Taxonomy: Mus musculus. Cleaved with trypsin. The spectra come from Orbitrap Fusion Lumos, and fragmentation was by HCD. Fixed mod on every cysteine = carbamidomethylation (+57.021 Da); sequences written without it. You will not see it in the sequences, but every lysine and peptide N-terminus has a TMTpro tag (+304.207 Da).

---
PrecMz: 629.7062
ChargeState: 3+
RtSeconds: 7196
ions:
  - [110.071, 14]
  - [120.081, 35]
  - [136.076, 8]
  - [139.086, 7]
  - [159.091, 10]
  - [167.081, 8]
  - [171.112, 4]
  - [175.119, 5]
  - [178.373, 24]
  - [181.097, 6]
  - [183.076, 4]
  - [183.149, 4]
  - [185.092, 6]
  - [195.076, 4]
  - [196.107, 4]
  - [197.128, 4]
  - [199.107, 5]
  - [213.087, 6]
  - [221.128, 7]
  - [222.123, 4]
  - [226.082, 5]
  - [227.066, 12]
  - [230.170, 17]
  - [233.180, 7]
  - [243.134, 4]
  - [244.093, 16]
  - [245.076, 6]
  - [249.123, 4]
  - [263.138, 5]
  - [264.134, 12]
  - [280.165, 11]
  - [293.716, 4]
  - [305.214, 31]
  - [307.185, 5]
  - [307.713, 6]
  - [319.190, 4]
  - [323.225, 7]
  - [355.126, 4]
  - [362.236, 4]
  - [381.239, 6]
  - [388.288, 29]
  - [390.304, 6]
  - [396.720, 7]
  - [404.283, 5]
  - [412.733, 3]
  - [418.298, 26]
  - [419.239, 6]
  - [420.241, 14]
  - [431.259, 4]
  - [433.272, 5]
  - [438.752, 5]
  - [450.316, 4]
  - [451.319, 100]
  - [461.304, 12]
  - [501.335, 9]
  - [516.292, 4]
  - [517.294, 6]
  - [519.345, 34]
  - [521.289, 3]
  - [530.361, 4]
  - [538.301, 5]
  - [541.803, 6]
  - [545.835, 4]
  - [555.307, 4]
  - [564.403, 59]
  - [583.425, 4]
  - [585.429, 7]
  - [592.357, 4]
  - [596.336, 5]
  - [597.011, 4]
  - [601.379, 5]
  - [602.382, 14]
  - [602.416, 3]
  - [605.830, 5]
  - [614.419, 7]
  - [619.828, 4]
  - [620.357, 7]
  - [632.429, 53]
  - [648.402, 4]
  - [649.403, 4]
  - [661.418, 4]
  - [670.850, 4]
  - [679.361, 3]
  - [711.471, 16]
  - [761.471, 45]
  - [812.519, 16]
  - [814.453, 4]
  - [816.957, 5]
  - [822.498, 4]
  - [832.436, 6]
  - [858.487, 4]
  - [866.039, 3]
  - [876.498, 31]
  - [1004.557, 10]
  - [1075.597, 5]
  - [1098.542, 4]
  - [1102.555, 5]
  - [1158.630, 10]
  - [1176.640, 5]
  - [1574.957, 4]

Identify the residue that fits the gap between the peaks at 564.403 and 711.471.
The residue mass of phenylalanine (F) is 147.068, which matches the gap of 147.068.

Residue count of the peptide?
11 amino acid residues.

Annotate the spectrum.
m/z 451.319: y(1)
m/z 564.403: y(2)
m/z 711.471: y(3)
m/z 812.519: y(4)
m/z 418.298: b(1)
m/z 519.345: b(2)
m/z 632.429: b(3)
m/z 761.471: b(4)
m/z 876.498: b(5)
m/z 1004.557: b(6)
m/z 1075.597: b(7)
m/z 1176.640: b(8)
m/z 433.272: y(5)-H2O^2
m/z 555.307: y(7)-NH3^2
m/z 619.828: y(8)-NH3^2
m/z 501.335: b(2)-H2O
m/z 614.419: b(3)-H2O
m/z 858.487: b(5)-H2O
m/z 1158.630: b(8)-H2O
m/z 390.304: a(1)
m/z 221.128: internal-TF-CO
m/z 227.066: internal-ED-H2O
m/z 243.134: internal-LE
m/z 244.093: internal-DQ
m/z 245.076: internal-ED
m/z 249.123: internal-TF
m/z 120.081: imm. F
m/z 305.214: tag ion

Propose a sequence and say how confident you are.
* LTLEDQATFIK | very strong, 99%